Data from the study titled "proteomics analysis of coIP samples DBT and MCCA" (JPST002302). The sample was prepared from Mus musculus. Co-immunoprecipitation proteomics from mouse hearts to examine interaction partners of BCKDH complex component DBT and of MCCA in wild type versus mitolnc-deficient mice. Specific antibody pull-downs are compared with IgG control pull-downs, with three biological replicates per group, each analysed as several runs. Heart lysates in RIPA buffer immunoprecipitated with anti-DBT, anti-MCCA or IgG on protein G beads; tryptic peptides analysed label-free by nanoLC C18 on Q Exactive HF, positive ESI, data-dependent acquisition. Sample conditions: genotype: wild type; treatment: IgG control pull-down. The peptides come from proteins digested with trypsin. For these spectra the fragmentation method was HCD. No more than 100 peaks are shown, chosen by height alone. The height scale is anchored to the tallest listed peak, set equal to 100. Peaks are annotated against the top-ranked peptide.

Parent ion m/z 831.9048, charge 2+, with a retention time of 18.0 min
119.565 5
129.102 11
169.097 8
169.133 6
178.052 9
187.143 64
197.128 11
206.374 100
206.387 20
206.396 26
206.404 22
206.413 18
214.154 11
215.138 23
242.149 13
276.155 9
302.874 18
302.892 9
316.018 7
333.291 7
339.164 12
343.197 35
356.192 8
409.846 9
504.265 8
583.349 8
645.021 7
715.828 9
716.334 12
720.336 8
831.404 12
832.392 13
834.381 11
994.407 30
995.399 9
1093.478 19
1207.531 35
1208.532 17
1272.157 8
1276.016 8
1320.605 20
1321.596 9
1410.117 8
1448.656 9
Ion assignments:
| m/z | ion |
|---|---|
| 276.155 | y2 |
| 504.265 | y4 |
| 720.336 | y6 |
| 834.381 | y7 |
| 994.407 | y8 |
| 1093.478 | y9 |
| 1207.531 | y10 |
| 1320.605 | y11 |
| 1448.656 | y12 |
| 215.138 | b2 |
| 343.197 | b3 |
| 129.102 | y1-H2O |
| 715.828 | y12-H2O++ |
| 197.128 | b2-H2O |
| 187.143 | a2 |
| 214.154 | IQ-CO internal |
| 242.149 | IQ internal |
| 356.192 | QLN internal |
| 716.334 | y12-H2O++ M+1 |
| 1208.532 | y10 M+1 |
Proposed sequence: TIQLNVC[Carbamidomethyl]NSEEVEK (99%)
Modified residues: carbamidomethylation on C7
Theoretical neutral mass: 1661.7931 Da
Mass error: +1.2 ppm
Matched intensity: 50%
Cleavages seen: 9 of 13
Source protein: D-beta-hydroxybutyrate dehydrogenase, mitochondrial (Bdh1, Q80XN0)
Species: Mus musculus
Precursor neutral mass: 1661.795 Da
Residues the ladder does not order: T1-I2, S9-E10, E11-V12, E13-K14